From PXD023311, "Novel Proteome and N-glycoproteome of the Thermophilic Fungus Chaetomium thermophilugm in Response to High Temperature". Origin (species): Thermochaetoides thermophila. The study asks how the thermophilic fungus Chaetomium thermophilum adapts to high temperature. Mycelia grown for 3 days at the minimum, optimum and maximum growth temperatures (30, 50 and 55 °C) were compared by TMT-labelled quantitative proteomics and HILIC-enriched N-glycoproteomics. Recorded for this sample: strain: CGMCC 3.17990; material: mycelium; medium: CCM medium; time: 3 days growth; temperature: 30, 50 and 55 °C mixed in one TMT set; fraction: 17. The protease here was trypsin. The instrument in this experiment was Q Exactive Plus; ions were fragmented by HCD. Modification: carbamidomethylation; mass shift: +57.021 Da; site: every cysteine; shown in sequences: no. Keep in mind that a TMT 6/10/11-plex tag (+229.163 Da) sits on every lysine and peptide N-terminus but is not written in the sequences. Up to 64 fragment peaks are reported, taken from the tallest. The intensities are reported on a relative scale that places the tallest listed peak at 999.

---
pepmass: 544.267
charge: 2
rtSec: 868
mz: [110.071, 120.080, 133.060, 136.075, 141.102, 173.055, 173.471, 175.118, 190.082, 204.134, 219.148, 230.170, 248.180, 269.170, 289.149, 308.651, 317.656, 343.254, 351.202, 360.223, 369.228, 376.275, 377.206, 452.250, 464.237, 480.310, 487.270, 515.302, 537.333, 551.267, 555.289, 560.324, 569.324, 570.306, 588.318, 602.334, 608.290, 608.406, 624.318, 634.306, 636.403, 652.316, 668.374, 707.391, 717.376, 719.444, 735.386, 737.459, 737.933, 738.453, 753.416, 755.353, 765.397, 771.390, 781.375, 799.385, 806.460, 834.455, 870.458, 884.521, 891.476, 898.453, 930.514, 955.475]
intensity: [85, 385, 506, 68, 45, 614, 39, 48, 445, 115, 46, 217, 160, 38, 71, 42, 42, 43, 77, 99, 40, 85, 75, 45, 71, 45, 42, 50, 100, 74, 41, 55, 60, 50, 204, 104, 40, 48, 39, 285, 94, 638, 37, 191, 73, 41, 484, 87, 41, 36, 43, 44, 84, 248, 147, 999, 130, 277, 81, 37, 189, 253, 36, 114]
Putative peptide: M[Oxidation]SSTFVGN
Certainty: 99%
Other possibilities: none
Modifications: oxidation on M1
Chemical formula: C43[13C]4H75N10[15N]O16S
Matched intensity: 71%
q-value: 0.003
Protein: Tubulin beta chain (CTHT_0041050, G0SA54)
Location: 363-370
Protein's organism: Chaetomium thermophilum
Precursor neutral mass: 1086.519 Da
Order not fixed by the main ion series: none
Interpreted peaks:
799.385  b5
652.316  b4
173.055  y2-NH3
133.060  y1
735.386  b5-CH4SO
190.082  y2
120.080  immonium F
634.306  b4-H2O
834.455  b6-CH4SO
898.453  b6
771.390  a5
230.170  intact tag
588.318  b4-CH4SO
891.476  b7-CH4SO
781.375  b5-H2O
955.475  b7
870.458  a6
377.206  b1
551.267  b3
289.149  y3
464.237  b2
487.270  b3-CH4SO
624.318  a4